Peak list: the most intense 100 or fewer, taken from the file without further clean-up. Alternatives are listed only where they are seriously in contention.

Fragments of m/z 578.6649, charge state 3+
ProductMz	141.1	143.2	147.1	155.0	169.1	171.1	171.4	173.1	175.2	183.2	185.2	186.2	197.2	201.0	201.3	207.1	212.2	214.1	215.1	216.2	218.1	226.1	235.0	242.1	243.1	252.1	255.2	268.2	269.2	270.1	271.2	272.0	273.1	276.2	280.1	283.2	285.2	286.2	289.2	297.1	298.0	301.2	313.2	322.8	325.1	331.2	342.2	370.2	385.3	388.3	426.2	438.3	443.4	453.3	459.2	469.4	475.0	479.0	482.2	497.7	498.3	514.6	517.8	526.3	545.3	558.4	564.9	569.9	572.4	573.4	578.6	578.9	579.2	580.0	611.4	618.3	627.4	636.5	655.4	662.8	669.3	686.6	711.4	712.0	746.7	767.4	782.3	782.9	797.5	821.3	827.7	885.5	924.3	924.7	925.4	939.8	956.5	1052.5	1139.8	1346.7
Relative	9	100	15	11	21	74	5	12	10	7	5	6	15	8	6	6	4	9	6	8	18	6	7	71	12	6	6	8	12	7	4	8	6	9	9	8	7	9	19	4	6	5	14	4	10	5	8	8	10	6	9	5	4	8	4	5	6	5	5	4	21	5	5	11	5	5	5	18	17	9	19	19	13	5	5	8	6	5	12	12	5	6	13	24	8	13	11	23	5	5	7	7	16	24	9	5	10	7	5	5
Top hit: AVAAPAGGSKPTAPVAVAAK
Reliability: 99%
Molecular formula: C77H132N22O23
Backbone bonds with an ion: 13 of 19
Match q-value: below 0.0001
From protein: PPM-type phosphatase domain-containing protein (AB1Y20_021369, A0AB34JIH8)
Taxon: Prymnesium parvum
Matched peaks: a2 143.2, y1 147.1, b2 171.1, a3 214.1, y2 218.1, b3 242.1, a4 285.2, y3 289.2, b4 313.2, y4-H2O 370.2, y4 388.3, y5 459.2, y17+++ 498.3, y6 558.4, y14++ 627.4, y7 655.4, y15++ 662.8, y16++ 711.4, y18++ 782.9, y12 1139.8, b16 1346.7

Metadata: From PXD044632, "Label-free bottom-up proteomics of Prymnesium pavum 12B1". Organism of origin: Prymnesium parvum. The sample: strain: 12B1; material: lyophilized cell pellet; extract: tryptic peptides (urea/SDS lysate). Digestion: trypsin. Acquired on Orbitrap Fusion with HCD. Low-resolution MS/MS; allow 0.5 m/z on fragment masses.